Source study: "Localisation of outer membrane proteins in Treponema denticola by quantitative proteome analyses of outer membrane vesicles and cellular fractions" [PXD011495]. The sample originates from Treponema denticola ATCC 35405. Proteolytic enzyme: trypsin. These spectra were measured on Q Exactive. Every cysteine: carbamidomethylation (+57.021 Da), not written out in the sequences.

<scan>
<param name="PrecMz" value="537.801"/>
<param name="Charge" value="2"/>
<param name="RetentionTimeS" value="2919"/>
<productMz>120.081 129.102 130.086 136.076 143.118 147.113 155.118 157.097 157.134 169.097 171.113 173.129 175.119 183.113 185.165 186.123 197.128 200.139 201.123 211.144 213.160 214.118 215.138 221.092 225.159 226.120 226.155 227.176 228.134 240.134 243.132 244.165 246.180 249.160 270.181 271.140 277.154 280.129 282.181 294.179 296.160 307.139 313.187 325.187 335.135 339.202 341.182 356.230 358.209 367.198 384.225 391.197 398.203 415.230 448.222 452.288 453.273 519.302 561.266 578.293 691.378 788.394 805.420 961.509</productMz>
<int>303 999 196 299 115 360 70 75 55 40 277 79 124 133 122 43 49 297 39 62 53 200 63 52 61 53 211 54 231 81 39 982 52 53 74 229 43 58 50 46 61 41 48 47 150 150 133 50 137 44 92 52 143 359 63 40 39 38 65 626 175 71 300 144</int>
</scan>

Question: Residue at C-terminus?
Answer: K, lysine.

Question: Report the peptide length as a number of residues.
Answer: 10 residues in total.

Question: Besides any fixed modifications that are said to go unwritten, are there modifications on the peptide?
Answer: No.

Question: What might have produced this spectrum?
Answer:
- LGVNIYGNPK, almost certain

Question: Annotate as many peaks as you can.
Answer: y1-H2O (129.102) | y2 (244.165) | y5 (578.293) | y1 (147.113) | y4 (415.230) | y7 (805.420) | immonium Y (136.076) | int(NI-CO) (200.139) | b2 (171.113) | int(NI) (228.134) | int(GVN) (271.140) | y2-H2O (226.155) | int(VN) (214.118) | y1-NH3 (130.086) | y6 (691.378) | int(YGN) (335.135) | y9 (961.509) | y4-NH3 (398.203) | y3 (358.209) | y3-NH3 (341.182) | a2 (143.118) | b4 (384.225) | int(GV) (157.097) | b3 (270.181) | y7-NH3 (788.394) | y5-NH3 (561.266) | int(NIYG) (448.222) | int(IY-CO) (249.160) | int(YG) (221.092) | int(NIY) (391.197) | a4 (356.230) | b4-NH3 (367.198) | int(VN-CO) (186.123) | int(IY) (277.154)